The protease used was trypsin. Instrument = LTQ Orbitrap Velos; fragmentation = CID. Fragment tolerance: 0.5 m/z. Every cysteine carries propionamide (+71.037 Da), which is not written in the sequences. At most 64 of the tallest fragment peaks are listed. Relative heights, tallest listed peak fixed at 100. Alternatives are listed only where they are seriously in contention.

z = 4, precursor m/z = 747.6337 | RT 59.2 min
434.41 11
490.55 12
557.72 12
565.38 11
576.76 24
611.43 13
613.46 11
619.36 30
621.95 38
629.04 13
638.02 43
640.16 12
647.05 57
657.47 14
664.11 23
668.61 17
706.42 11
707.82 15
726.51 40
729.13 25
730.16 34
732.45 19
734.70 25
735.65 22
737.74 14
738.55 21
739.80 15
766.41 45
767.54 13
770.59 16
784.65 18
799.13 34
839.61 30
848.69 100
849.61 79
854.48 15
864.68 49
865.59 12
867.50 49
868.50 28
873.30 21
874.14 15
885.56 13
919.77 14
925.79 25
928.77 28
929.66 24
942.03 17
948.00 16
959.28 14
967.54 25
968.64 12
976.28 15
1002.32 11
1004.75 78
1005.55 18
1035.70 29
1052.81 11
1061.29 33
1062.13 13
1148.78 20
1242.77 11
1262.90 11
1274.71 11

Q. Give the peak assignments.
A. 619.36 (y(5)), 766.41 (y(6)), 867.50 (y(7)), 434.41 (y(7)^2+), 647.05 (y(12)^2+), 854.48 (b(8)), 967.54 (b(9)), 1242.77 (b(11)), 621.95 (b(11)^2+), 734.70 (b(13)^2+), 799.13 (b(14)^2+), 848.69 (b(15)^2+), 925.79 (b(17)^2+), 976.28 (b(18)^2+), 1004.75 (b(19)^2+), 1061.29 (b(20)^2+), 1274.71 (y(12)-H2O), 839.61 (b(15)-H2O^2+), 767.54 (y(6) isotope), 868.50 (y(7) isotope), 968.64 (b(9) isotope)

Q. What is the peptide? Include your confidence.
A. GQYGHVVLIM(+15.99)QPQEVPGTGITFEETLK (prob. 0.99)

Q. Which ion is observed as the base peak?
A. For m/z 848.69, the assignment is b(15)^2+: the first 15 residues (GQYGHVVLIMQPQEV), charge 2+.

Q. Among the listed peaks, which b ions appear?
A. b8, b9, b11, b13, b14, b15, b17, b18, b19 and b20.